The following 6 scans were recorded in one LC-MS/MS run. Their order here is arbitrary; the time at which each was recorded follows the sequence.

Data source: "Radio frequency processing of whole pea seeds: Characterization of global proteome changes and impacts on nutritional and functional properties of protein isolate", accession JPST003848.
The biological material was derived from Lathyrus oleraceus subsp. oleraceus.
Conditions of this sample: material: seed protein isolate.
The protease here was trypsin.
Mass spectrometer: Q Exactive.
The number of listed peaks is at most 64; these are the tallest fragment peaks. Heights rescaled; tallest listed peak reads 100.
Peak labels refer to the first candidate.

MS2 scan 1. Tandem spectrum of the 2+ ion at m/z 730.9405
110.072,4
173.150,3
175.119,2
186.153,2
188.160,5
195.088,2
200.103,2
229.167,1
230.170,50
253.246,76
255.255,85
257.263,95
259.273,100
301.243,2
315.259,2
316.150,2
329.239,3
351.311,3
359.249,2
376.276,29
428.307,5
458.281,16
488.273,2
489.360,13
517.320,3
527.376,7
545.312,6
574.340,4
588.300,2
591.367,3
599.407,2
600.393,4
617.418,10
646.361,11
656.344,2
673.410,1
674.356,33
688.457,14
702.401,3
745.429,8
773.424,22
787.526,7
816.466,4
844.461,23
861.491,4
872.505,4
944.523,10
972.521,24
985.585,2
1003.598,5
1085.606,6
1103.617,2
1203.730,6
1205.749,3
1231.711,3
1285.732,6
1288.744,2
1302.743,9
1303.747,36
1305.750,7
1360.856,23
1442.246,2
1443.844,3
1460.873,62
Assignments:
376.276  y1 +K(+229.16)
489.360  y2 +I
617.418  y3 +Q
688.457  y4 +A
787.526  y5 +V
1003.598  y7 +SE
458.281  b1 +(+229.16)-K(+100.02)
545.312  b2 +S
674.356  b3 +E
773.424  b4 +V
844.461  b5 +A
972.521  b6 +Q
1085.606  b7 +I
359.249  y1-NH3
599.407  y3-H2O
600.393  y3-NH3
985.585  y7-H2O
656.344  b3-H2O
517.320  a2
646.361  a3
745.429  a4
816.466  a5
944.523  a6
1460.873  precursor
316.150  SEV internal
230.170  intact tag
What it could be:
1. (+229.16)-K(+100.02)SEVAQIK(+229.16) (fairly confident)
RT: 43.8 min

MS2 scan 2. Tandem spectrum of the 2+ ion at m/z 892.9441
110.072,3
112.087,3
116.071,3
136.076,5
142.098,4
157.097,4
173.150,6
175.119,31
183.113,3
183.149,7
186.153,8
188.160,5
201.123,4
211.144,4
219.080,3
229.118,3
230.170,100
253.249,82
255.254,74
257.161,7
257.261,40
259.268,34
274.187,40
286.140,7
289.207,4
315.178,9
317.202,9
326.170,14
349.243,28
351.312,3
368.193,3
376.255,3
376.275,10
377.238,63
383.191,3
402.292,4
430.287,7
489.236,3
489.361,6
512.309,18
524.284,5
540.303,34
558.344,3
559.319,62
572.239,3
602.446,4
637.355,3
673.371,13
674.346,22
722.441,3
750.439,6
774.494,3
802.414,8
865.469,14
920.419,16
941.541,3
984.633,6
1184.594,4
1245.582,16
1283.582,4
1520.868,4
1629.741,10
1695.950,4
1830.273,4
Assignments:
175.119  y1 +R
274.187  y2 +V
559.319  y5 +GVE
674.346  y6 +N(+0.98)
920.419  y8 +MD
1245.582  y11 +PID
377.238  b1 +(+229.16)-F
540.303  b2 +Y
637.355  b3 +P
750.439  b4 +I
865.469  b5 +D
1283.582  b9
257.161  y2-NH3
349.243  a1
512.309  a2
722.441  a4
157.097  GV internal
183.149  PI-CO internal
201.123  ID-CO internal
211.144  PI internal
229.118  ID internal
286.140  GVE internal
326.170  PID internal
489.236  YPID internal
572.239  PIDMD internal
112.087  immonium R-NH3
136.076  immonium Y
230.170  intact tag
What it could be:
1. (+229.16)-FYPIDMDN(+0.98)GVEVR (confident)
RT: 68.1 min

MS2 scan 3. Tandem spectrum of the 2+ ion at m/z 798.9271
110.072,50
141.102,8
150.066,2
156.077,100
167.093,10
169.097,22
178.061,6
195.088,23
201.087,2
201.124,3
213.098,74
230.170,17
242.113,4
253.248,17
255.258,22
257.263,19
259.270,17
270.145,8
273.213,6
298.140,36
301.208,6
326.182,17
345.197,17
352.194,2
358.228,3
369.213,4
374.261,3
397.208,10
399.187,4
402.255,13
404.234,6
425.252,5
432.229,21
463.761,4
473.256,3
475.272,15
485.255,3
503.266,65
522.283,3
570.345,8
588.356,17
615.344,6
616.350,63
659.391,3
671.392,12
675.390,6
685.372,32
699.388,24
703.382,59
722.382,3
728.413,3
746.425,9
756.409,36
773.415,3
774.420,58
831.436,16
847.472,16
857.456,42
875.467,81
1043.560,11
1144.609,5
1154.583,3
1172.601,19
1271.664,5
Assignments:
156.077  y1 +H
213.098  y2 +G
326.182  y3 +L
425.252  y4 +V
722.382  y7 +PAE
345.197  b1 +(+229.16)-D
432.229  b2 +S
503.266  b3 +A
616.350  b4 +I
703.382  b5 +S
774.420  b6 +A
875.467  b7 +T
1043.560  b9 +PA
1172.601  b10 +E
1271.664  b11 +V
195.088  y2-H2O
485.255  b3-H2O
685.372  b5-H2O
756.409  b6-H2O
857.456  b7-H2O
1154.583  b10-H2O
404.234  a2
475.272  a3
588.356  a4
675.390  a5
746.425  a6
847.472  a7
1144.609  a10
141.102  PA-CO internal
169.097  PA internal
201.087  AE internal
201.124  IS internal
270.145  ATP internal
298.140  PAE internal
397.208  PAEV internal
399.187  TPAE internal
110.072  immonium H
230.170  intact tag
What it could be:
1. (+229.16)-DSAISATPAEVLGH (confident)
RT: 54.1 min

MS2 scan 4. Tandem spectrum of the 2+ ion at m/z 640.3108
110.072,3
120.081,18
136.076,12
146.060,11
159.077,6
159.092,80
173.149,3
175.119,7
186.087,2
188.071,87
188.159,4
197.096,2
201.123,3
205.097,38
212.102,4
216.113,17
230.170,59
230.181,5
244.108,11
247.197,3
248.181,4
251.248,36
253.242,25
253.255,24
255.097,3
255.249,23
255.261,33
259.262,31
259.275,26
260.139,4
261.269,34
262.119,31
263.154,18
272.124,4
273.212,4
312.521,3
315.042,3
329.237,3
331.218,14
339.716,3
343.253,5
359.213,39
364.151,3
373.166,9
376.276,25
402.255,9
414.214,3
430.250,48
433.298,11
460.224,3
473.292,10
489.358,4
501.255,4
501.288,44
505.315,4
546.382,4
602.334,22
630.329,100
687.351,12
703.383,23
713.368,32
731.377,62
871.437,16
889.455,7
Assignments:
205.097  y1 +W
262.119  y2 +G
359.213  b1 +(+229.16)-E
430.250  b2 +A
501.288  b3 +A
630.329  b4 +E
731.377  b5 +T
244.108  y2-H2O
713.368  b5-H2O
331.218  a1
402.255  a2
473.292  a3
602.334  a4
703.383  a5
159.077  TG internal
272.124  AAE internal
159.092  immonium W
230.170  intact tag
What it could be:
1. (+229.16)-EAAETWTGW (confident)
RT: 64.3 min

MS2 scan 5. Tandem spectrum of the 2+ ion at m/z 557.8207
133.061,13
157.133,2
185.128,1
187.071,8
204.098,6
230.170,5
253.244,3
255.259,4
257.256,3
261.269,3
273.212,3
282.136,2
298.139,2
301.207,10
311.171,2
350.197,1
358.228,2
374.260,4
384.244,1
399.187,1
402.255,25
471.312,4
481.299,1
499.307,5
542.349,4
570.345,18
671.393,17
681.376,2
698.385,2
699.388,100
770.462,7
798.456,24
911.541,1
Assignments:
133.061  y1 +N
204.098  y2 +A
301.207  b1 +(+229.16)-A
402.255  b2 +T
499.307  b3 +P
570.345  b4 +A
699.388  b5 +E
798.456  b6 +V
911.541  b7 +L
187.071  y2-NH3
384.244  b2-H2O
481.299  b3-H2O
681.376  b5-H2O
273.212  a1
374.260  a2
471.312  a3
542.349  a4
671.393  a5
770.462  a6
157.133  LA-CO internal
185.128  LA internal
298.139  PAE internal
399.187  TPAE internal
230.170  intact tag
What it could be:
1. (+229.16)-ATPAEVLAN (confident)
RT: 49.7 min

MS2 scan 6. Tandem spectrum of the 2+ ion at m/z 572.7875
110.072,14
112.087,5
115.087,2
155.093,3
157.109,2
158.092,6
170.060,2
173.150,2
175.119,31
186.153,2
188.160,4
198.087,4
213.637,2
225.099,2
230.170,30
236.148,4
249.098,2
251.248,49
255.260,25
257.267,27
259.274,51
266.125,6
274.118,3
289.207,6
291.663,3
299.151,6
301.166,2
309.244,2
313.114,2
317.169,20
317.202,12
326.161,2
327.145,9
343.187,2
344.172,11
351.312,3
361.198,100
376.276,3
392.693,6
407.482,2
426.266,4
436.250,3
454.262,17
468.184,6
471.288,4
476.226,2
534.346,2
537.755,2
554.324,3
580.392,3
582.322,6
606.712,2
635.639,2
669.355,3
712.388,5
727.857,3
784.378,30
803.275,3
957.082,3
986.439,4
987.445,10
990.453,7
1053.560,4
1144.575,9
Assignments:
175.119  y1 +R
361.198  y2 +W
476.226  y3 +D
317.202  b1 +(+229.16)-S
454.262  b2 +H
582.322  b3 +Q
669.355  b4 +S
784.378  b5 +D
392.693  b5^2
157.109  y1-H2O
158.092  y1-NH3
343.187  y2-H2O
344.172  y2-NH3
436.250  b2-H2O
289.207  a1
426.266  a2
554.324  a3
1144.575  precursor
266.125  HQ internal
468.184  HQSD internal
110.072  immonium H
112.087  immonium R-NH3
230.170  intact tag
What it could be:
1. (+229.16)-SHQSDWR (confident)
RT: 4.4 min